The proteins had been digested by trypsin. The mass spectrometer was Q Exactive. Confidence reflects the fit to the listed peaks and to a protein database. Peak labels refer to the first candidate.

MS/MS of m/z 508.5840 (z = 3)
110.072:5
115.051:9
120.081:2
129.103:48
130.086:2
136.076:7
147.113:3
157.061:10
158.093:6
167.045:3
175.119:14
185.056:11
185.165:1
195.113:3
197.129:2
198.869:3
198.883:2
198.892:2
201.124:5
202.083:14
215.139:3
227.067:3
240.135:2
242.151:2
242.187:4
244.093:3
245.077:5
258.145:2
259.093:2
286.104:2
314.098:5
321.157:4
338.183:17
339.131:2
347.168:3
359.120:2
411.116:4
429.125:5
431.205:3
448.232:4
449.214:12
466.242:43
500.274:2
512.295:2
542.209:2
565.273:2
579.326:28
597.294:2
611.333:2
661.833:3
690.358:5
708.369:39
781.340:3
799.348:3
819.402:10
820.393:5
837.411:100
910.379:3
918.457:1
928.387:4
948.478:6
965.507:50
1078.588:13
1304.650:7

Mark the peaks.
| m/z | ion |
|---|---|
| 136.08 | Imm-Y |
| 158.09 | y(1)-NH3 |
| 175.12 | y(1) |
| 185.06 | b(2)-NH3 |
| 202.08 | b(2) |
| 227.07 | internal ED-H2O |
| 240.14 | internal KE-H2O |
| 242.15 | internal IQ |
| 242.19 | internal LK |
| 244.09 | internal NE |
| 245.08 | internal ED |
| 258.15 | internal KE |
| 259.09 | internal EE |
| 314.10 | b(3)-NH3 |
| 321.16 | y(2)-NH3 |
| 338.18 | y(2) |
| 359.12 | internal NED |
| 429.13 | b(4)-NH3 |
| 448.23 | y(3)-H2O |
| 449.21 | y(3)-NH3 |
| 466.24 | y(3) |
| 500.27 | internal LKEE |
| 542.21 | b(5)-NH3 |
| 579.33 | y(4) |
| 661.83 | y(10)^2 |
| 690.36 | y(5)-H2O |
| 708.37 | y(5) |
| 799.35 | b(7)-NH3 |
| 819.40 | y(6)-H2O |
| 837.41 | y(6) |
| 928.39 | b(8)-NH3 |
| 948.48 | y(7)-NH3 |
| 965.51 | y(7) |
| 1078.59 | y(8) |
| 1304.65 | y(10)-H2O |

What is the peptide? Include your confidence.
SNEDLKEEIQYR [99%]

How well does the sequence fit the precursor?
Theoretical m/z 508.5827; mass error +2.5 ppm.

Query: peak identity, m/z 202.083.
Peak at m/z 202.083, assigned b(2): the first 2 residues (SN), charge 1+.

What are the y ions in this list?
y1, y2, y3, y4, y5, y6, y7, y8 and y10.